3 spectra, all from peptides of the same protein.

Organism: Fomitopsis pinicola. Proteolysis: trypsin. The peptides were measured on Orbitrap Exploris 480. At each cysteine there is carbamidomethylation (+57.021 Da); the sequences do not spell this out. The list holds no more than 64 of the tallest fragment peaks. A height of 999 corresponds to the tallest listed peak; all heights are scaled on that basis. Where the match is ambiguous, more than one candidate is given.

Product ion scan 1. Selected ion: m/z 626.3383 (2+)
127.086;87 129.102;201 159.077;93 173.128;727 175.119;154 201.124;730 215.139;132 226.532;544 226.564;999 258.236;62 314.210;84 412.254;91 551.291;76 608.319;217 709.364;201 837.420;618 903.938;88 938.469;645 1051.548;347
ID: TVLTGATGGTAFR, probability 99%
Peaks accounted for: [(159.077, "internal TG"), (173.128, "a2"), (175.119, "y1"), (201.124, "b2"), (215.139, "internal LT"), (314.210, "b3"), (551.291, "y5"), (608.319, "y6"), (709.364, "y7"), (837.420, "y9"), (938.469, "y10"), (1051.548, "y11")]

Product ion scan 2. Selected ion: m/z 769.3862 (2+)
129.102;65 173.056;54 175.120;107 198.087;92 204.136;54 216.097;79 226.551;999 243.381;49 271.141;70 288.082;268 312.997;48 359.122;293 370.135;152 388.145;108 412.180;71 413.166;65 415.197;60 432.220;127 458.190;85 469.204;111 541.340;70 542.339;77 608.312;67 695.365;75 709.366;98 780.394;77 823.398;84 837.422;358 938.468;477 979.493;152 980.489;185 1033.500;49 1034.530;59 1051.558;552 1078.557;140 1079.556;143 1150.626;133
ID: GDNTVLTGATGGTAFR, probability 99%
Peaks accounted for: [(173.056, "b2"), (175.120, "y1"), (198.087, "internal NT-H2O"), (216.097, "internal NT"), (370.135, "b4-H2O"), (388.145, "b4"), (469.204, "b5-H2O"), (608.312, "y6"), (709.366, "y7"), (780.394, "y8"), (837.422, "y9"), (938.468, "y10"), (1034.530, "y11-NH3"), (1051.558, "y11"), (1150.626, "y12")]

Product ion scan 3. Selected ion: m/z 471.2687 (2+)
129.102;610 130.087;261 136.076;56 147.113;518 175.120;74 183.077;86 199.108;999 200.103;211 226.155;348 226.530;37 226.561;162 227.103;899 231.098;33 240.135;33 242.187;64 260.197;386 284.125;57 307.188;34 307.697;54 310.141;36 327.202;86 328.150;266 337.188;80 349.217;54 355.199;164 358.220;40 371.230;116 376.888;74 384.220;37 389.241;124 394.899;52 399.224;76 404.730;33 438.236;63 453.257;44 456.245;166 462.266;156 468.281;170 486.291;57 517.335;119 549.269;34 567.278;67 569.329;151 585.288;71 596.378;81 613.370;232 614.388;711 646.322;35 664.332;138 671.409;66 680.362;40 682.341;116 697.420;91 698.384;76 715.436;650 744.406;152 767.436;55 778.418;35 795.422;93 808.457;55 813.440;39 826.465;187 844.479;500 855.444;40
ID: PETPKELK, probability 99%
Peaks accounted for: [(129.102, "y1-H2O"), (130.087, "y1-NH3"), (147.113, "y1"), (199.108, "a2"), (226.155, "internal PK"), (227.103, "b2"), (231.098, "internal ET"), (242.187, "y2-H2O"), (260.197, "y2"), (307.697, "y5^2"), (310.141, "b3-H2O"), (327.202, "internal TPK"), (328.150, "b3"), (337.188, "internal PKE-H2O"), (349.217, "y6-H2O^2"), (355.199, "internal PKE"), (358.220, "y6^2"), (371.230, "y3-H2O"), (389.241, "y3"), (456.245, "internal ETPK"), (462.266, "parent-H2O^2"), (468.281, "internal PKEL"), (517.335, "y4"), (596.378, "y5-H2O"), (614.388, "y5"), (664.332, "b6-H2O"), (682.341, "b6"), (697.420, "y6-H2O"), (715.436, "y6"), (767.436, "a7"), (795.422, "b7"), (826.465, "y7-H2O"), (844.479, "y7")]

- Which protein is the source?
  Uncharacterized protein (FOMPIDRAFT_1023367, S8EDJ6, Fomitopsis schrenkii).

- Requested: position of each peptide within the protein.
  PETPKELK (29-36), GDNTVLTGATGGTAFR (86-101), TVLTGATGGTAFR (89-101).

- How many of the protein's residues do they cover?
  Covered: 24 of 186 residues = 13%.